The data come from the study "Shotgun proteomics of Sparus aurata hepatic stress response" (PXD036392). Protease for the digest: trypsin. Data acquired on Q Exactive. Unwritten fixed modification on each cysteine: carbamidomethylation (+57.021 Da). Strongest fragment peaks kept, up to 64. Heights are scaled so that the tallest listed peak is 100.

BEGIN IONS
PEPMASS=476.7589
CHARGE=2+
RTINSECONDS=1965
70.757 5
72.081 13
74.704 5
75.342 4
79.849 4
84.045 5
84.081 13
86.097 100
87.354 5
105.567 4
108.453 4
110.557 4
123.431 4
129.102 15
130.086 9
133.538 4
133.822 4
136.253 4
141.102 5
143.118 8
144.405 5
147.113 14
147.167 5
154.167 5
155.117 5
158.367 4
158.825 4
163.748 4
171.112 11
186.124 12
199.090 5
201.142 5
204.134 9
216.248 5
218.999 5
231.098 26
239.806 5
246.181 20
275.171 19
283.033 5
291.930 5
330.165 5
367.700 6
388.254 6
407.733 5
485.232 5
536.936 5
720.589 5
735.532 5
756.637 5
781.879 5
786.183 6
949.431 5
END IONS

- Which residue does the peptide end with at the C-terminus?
  Lysine, K.

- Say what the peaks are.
  K-NH3 immonium = 84.08, L/I immonium = 86.10, y1-H2O = 129.10, y1-NH3 = 130.09, a2 = 143.12, y1 = 147.11, b2 = 171.11, y2-H2O = 186.12, y2 = 204.13, y3 = 275.17, y4 = 388.25

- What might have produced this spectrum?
  LGSGSYLAGK
Probability correct: 99%